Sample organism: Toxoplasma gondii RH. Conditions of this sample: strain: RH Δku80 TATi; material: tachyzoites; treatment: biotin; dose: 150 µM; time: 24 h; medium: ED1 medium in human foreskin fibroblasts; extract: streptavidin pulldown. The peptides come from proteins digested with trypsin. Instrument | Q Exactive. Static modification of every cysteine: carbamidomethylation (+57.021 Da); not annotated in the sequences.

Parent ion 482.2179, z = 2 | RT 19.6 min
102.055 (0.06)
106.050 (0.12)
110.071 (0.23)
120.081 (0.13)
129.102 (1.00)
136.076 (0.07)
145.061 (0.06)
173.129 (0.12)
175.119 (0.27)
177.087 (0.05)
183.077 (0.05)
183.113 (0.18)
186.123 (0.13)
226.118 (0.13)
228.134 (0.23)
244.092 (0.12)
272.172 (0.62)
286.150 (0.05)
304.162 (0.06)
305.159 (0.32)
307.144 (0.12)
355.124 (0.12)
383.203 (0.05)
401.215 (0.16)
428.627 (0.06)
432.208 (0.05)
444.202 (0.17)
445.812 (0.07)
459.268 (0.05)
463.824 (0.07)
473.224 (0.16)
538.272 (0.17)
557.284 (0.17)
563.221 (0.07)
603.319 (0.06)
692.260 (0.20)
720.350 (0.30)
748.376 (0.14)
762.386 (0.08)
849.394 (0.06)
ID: (pyro)-QAGDAHEPR, 99%
Modifications: cyclisation to pyroglutamate on the N-terminus
Chemical formula: C39H58N14O15
Monoisotopic mass: 962.4206 Da
Precursor error: +0.7 ppm
Share of listed intensity explained: 38%
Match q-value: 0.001
Annotation:
102.055 (0.06) <E immonium>
106.050 (0.12) <none>
110.071 (0.23) <H immonium>
120.081 (0.13) <none>
129.102 (1.00) <none>
136.076 (0.07) <none>
145.061 (0.06) <none>
173.129 (0.12) <none>
175.119 (0.27) <y1>
177.087 (0.05) <none>
183.077 (0.05) <b2>
183.113 (0.18) <none>
186.123 (0.13) <none>
226.118 (0.13) <none>
228.134 (0.23) <none>
244.092 (0.12) <AGD internal>
272.172 (0.62) <y2>
286.150 (0.05) <none>
304.162 (0.06) <none>
305.159 (0.32) <y5²⁺>
307.144 (0.12) <none>
355.124 (0.12) <b4>
383.203 (0.05) <y3-H2O>
401.215 (0.16) <y3>
428.627 (0.06) <none>
432.208 (0.05) <none>
444.202 (0.17) <none>
445.812 (0.07) <none>
459.268 (0.05) <none>
463.824 (0.07) <none>
473.224 (0.16) <none>
538.272 (0.17) <y4>
557.284 (0.17) <none>
563.221 (0.07) <b6>
603.319 (0.06) <none>
692.260 (0.20) <b7>
720.350 (0.30) <none>
748.376 (0.14) <none>
762.386 (0.08) <none>
849.394 (0.06) <none>